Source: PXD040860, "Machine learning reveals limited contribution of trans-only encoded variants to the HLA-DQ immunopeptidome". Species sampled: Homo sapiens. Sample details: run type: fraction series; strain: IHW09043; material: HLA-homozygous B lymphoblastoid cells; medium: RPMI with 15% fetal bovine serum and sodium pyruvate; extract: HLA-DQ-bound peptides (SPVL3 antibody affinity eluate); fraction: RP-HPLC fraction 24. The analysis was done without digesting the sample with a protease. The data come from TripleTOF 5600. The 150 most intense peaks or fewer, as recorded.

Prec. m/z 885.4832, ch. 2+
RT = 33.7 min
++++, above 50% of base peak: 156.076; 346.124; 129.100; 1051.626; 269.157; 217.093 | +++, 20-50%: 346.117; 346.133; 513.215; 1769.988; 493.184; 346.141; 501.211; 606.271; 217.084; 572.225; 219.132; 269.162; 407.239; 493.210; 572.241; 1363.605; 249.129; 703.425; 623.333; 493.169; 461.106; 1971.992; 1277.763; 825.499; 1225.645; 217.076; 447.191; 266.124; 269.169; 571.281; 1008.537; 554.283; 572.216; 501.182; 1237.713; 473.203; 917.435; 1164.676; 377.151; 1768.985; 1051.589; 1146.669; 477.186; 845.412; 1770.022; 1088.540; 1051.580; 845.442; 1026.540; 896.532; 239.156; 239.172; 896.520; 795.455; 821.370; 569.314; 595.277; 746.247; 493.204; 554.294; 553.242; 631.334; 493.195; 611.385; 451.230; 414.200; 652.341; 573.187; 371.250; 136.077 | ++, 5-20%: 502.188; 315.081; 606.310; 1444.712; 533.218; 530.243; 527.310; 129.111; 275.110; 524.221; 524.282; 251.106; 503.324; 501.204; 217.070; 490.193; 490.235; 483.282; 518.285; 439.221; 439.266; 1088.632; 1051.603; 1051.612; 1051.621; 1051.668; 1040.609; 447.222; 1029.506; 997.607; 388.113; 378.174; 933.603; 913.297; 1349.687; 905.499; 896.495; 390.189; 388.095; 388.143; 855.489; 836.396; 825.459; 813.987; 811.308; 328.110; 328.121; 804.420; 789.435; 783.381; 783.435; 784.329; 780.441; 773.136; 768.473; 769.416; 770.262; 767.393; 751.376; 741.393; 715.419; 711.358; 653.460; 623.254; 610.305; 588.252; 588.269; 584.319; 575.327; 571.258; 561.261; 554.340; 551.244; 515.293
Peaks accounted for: {"156.076": "y1", "217.084": "b2", "269.162": "y2", "328.110": "b3-H2O", "346.124": "b3", "439.266": "y4", "493.195": "b4", "554.294": "y5", "588.269": "b5-H2O", "606.271": "b5", "1051.589": "y10", "1146.669": "y11-H2O", "1164.676": "y11", "1277.763": "y12"}
Hits: {"SEEFLIAGKLQDGLLH": 0.99}
PTMs: none
Elemental formula: C80H128N20O25
Monoisotopic mass: 1768.9359 Da
Precursor mass error: +9.0 ppm
Share of listed intensity explained: 14%
Bonds covered: 9 of 15
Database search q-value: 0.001
Protein match: Metalloproteinase inhibitor 1 (TIMP1, P01033)